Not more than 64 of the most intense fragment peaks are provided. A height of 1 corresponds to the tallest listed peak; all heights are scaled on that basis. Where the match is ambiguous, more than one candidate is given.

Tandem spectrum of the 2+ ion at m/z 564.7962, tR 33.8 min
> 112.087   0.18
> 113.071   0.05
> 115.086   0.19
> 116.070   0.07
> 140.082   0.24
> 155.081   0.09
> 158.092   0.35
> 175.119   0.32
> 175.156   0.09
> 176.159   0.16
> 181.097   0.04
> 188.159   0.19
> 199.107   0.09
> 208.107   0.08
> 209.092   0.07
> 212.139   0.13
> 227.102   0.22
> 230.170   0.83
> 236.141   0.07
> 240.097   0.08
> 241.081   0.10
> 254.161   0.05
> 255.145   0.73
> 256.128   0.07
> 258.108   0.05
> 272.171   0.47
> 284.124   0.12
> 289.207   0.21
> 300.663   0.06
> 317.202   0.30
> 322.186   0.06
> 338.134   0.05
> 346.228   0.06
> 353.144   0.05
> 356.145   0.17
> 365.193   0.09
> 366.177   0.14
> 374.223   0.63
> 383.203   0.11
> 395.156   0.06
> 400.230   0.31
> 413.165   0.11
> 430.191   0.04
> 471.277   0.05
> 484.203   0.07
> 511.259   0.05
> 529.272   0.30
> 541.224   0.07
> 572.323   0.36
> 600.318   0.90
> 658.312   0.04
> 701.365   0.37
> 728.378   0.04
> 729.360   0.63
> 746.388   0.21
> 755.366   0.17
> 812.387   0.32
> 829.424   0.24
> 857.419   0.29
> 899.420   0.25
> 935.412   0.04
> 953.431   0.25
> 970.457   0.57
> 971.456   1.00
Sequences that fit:
#1 (tmt)-SGPEEQPR: 99%
Mods: a TMT 6/10/11-plex tag on the N-terminus
Elemental formula: C44[13C]4H78N13[15N]O17
Precursor error: +0.4 ppm
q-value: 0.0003
Protein: Distal membrane-arm assembly complex protein 2 (DMAC2, Q9NW81)
Position in protein: 242-249
Precursor neutral mass: 1127.578 Da
Order not shown by the fragments: none
Assignments: [(175.119, "y(1)"), (272.171, "y(2)"), (400.230, "y(3)"), (529.272, "y(4)"), (658.312, "y(5)"), (755.366, "y(6)"), (812.387, "y(7)"), (317.202, "b(1)"), (374.223, "b(2)"), (471.277, "b(3)"), (600.318, "b(4)"), (729.360, "b(5)"), (857.419, "b(6)"), (158.092, "y(1)-17"), (254.161, "y(2)-18"), (255.145, "y(2)-17"), (383.203, "y(3)-17"), (511.259, "y(4)-18"), (289.207, "a(1)"), (346.228, "a(2)"), (572.323, "a(4)"), (701.365, "a(5)"), (829.424, "a(6)"), (155.081, "internal GP"), (199.107, "internal PE-28"), (209.092, "internal PE-18"), (227.102, "internal PE"), (240.097, "internal EQ-18"), (258.108, "internal EQ"), (284.124, "internal GPE"), (338.134, "internal PEE-18"), (356.145, "internal PEE"), (413.165, "internal GPEE"), (484.203, "internal PEEQ"), (112.087, "imm(R-17)"), (230.170, "intact tag")]

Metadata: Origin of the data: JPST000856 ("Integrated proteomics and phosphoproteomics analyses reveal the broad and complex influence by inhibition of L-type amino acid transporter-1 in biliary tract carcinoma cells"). Derived from Homo sapiens. Experimental condition: strain: KKU-213; material: biliary tract cancer cells; extract: whole proteome. Enzyme: trypsin. Which instrument? Q Exactive.